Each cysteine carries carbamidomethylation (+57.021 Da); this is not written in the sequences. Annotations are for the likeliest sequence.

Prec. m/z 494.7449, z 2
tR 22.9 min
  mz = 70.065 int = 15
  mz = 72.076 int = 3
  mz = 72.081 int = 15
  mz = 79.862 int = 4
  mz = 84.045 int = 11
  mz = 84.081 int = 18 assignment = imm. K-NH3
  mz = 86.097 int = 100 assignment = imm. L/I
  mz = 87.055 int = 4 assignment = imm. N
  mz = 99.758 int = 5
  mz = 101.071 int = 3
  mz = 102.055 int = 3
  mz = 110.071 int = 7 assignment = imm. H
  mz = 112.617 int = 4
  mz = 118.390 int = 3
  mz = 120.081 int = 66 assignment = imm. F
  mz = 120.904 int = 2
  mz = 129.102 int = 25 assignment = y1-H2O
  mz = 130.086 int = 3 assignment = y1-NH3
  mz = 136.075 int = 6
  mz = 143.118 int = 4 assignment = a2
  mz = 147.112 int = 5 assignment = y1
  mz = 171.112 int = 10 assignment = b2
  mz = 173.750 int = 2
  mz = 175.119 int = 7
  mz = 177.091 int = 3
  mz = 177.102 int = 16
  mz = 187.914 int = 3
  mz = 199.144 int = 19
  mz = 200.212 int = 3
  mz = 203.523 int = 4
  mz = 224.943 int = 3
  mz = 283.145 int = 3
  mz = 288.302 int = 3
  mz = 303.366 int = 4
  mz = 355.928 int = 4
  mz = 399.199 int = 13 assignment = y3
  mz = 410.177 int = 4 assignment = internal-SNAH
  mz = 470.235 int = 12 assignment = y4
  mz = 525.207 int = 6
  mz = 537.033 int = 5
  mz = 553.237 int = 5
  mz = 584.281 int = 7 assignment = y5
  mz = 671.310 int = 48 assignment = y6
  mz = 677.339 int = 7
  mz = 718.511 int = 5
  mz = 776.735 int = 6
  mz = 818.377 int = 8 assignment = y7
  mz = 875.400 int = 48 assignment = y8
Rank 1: LGFSNAHDK
Confidence: 99%
Mods: none
Monoisotopic mass: 987.4774 Da
Mass error: -2.2 ppm
Cleavages seen: 7 of 8
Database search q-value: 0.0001
Species: Schistosoma mansoni
Stretches of unproven order: H7-D8

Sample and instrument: The sample under study is from Schistosoma mansoni. Digestion of the proteins employed trypsin. What were the spectra measured on? Q Exactive HF.